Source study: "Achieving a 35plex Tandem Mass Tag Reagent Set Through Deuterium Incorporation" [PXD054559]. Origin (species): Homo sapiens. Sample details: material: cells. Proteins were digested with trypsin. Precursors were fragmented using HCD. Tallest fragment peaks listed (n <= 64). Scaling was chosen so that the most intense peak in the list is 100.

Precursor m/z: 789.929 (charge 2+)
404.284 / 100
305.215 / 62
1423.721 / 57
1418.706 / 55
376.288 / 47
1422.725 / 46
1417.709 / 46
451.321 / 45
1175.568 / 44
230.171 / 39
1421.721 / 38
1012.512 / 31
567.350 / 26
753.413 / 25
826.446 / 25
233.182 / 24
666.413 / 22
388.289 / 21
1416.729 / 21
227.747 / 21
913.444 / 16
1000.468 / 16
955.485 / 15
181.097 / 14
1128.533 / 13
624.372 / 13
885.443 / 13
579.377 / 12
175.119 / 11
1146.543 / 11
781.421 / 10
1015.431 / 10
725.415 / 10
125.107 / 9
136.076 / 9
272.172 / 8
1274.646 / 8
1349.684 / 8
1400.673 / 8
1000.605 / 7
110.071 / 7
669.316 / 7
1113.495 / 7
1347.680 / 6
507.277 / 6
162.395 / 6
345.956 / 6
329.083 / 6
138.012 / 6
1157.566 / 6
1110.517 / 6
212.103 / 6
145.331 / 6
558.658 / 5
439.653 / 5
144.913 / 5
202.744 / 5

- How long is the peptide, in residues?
  Its length is 8 residues.

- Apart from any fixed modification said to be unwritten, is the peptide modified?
  Yes, as follows: a TMTpro tag on the N-terminus, carbamidomethylation on C5 and a TMTpro tag on K8.

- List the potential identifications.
  [+304.2071]-VYGEC[+57.0215]SQK[+304.2071]
Confidence in the match: high

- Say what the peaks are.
  b1+ 404.284, cleaved tag 305.215, a1+ 376.288, y1+ 451.321, y7+ 1175.568, y6+ 1012.512, b2+ 567.350, b4+ 753.413, y4+ 826.446, y3+ 666.413, b5+ 913.444, b6+ 1000.468, y5+ 955.485, b7+ 1128.533, b3+ 624.372, y2+ 579.377, p-NH3++ 781.421, a4+ 725.415, Y immonium 136.076, y7-H2O+ 1157.566, b7-H2O+ 1110.517

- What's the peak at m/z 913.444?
  The ion b5+ accounts for m/z 913.444: the first 5 residues (VYGEC), charge 1+.

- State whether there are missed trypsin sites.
  No missed sites.

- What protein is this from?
  Serine/threonine-protein kinase haspin (HASPIN, Q8TF76), residues 463 to 470.

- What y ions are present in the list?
  y1, y2, y3, y4, y5, y6 and y7.